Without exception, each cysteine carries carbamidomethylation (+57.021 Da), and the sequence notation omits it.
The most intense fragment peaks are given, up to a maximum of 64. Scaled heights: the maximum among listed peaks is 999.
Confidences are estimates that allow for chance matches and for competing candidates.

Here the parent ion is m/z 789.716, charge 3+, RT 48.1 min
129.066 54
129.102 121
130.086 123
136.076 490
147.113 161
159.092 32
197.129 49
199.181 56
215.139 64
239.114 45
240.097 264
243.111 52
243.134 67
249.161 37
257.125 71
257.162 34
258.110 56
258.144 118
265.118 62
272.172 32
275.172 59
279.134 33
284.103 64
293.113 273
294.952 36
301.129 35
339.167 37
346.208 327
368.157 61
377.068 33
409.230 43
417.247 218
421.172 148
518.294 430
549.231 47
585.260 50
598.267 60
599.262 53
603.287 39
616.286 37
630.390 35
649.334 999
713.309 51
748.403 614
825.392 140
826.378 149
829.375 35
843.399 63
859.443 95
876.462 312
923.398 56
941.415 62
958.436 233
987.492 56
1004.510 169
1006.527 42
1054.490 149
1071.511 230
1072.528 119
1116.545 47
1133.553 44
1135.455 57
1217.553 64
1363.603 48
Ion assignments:
- y1-H2O, 129.102
- y1-NH3, 130.086
- imm(Y), 136.076
- y1, 147.113
- a2, 215.139
- int. EQ-H2O, 240.097
- int. NQ, 243.111
- b2, 243.134
- int. QQ, 257.125
- y2-H2O, 257.162
- int. EQ, 258.110
- y2-NH3, 258.144
- int. YE-CO, 265.118
- y2, 275.172
- int. YE, 293.113
- y3, 346.208
- y4, 417.247
- int. YEQ, 421.172
- y5, 518.294
- int. YEQQ, 549.231
- b5-H2O, 598.267
- b5, 616.286
- y6, 649.334
- y7, 748.403
- b7-H2O, 825.392
- b7-NH3, 826.378
- b7, 843.399
- y8-NH3, 859.443
- y8, 876.462
- b8-NH3, 941.415
- b8, 958.436
- y9-NH3, 987.492
- y9, 1004.510
- b9-NH3, 1054.490
- b9, 1071.511
- y10-NH3, 1116.545
- y10, 1133.553
- b10-NH3, 1217.553
- b11, 1363.603
Potential peptides:
* ELMNQNLDIYEQQVMTAAQK 99%
PTMs: none
Chemical formula: C100H163N27O35S2
Theoretical neutral mass: 2366.1246 Da
Intensity explained: 85%
Bonds covered: 15 of 19
Protein: Biotinidase (BTD, P43251)
Position in protein: 84-103
Order taken from the database: E1-L2, M3-Q5, N6-L7

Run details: Sampled organism(s): Homo sapiens. Fragmentation by HCD.